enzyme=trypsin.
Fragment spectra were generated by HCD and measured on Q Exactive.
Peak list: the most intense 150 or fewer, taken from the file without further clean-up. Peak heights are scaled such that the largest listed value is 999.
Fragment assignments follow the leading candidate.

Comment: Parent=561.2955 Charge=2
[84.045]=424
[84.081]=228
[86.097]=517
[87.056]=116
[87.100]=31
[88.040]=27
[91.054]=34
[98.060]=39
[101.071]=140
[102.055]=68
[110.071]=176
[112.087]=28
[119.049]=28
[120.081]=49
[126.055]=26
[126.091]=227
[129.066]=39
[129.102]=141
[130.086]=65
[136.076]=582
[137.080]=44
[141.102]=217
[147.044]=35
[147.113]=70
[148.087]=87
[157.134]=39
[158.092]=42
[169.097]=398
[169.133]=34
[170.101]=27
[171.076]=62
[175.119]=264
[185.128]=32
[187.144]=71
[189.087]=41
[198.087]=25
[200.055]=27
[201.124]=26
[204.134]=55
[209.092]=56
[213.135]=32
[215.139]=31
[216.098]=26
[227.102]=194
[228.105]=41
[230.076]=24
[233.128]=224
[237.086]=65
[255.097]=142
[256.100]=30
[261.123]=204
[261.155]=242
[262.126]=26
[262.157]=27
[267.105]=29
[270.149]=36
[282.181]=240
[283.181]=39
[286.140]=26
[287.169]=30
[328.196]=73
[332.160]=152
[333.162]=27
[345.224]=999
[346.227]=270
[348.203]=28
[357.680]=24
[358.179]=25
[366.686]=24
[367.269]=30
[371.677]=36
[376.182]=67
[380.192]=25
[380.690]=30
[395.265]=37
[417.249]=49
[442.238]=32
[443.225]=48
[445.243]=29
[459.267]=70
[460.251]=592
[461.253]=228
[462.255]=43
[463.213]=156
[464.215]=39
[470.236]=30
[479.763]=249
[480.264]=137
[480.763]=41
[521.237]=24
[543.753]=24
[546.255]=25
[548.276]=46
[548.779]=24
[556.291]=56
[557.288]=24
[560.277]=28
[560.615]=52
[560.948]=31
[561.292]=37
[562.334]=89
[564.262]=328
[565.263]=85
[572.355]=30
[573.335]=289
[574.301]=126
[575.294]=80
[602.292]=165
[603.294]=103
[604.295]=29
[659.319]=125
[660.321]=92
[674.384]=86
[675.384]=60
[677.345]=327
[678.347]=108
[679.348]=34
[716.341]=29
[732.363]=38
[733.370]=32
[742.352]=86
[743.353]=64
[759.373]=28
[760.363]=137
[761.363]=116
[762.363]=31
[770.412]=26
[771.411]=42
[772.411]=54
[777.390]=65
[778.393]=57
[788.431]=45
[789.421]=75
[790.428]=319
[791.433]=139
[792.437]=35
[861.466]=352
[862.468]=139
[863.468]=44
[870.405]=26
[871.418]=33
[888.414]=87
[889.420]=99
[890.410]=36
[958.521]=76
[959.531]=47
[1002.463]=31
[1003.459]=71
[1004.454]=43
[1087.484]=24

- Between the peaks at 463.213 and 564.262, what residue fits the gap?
  Peak-to-peak difference 101.049; matches threonine (T), residue mass 101.048.

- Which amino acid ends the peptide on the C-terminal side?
  That is lysine (K).

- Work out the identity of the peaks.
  [(147.11, "y1 +K"), (204.13, "y2 +G"), (261.16, "y3 +G"), (376.18, "y4 +D"), (463.21, "y5 +S"), (564.26, "y6 +T"), (677.35, "y7 +L"), (790.43, "y8 +L"), (861.47, "y9 +A"), (958.52, "y10 +P"), (479.76, "y10++"), (261.12, "b2 +YP"), (332.16, "b3 +A"), (445.24, "b4 +L"), (129.10, "y1-H2O"), (130.09, "y1-NH3"), (546.26, "y6-H2O"), (772.41, "y8-H2O"), (233.13, "a2"), (417.25, "a4"), (561.29, "p++"), (230.08, "internal DGG"), (282.18, "internal PAL"), (395.27, "internal PALL"), (84.08, "Imm-K-NH3"), (86.10, "Imm-L/I"), (88.04, "Imm-D"), (136.08, "Imm-Y"), (87.10, "Imm-L/I M+1"), (137.08, "Imm-Y M+1"), (262.13, "b2 M+1"), (262.16, "y3 M+1"), (333.16, "b3 M+1"), (464.22, "y5 M+1"), (480.26, "y10++ M+1"), (480.76, "y10++ M+2"), (565.26, "y6 M+1"), (678.35, "y7 M+1"), (679.35, "y7 M+2"), (791.43, "y8 M+1"), (792.44, "y8 M+2"), (862.47, "y9 M+1"), (863.47, "y9 M+2"), (959.53, "y10 M+1")]

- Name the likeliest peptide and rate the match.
  YPALLTSDGGK - 99%

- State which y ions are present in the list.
  y1, y2, y3, y4, y5, y6, y7, y8, y9 and y10.

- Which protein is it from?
  Apolipophorins (apolpp, Q9V496), residues 3110 to 3120 (not unique: other genes encoding it, 1).

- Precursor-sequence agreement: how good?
  The computed m/z is 561.2955; the error is therefore 0.0 ppm.

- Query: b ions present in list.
  b2, b3 and b4.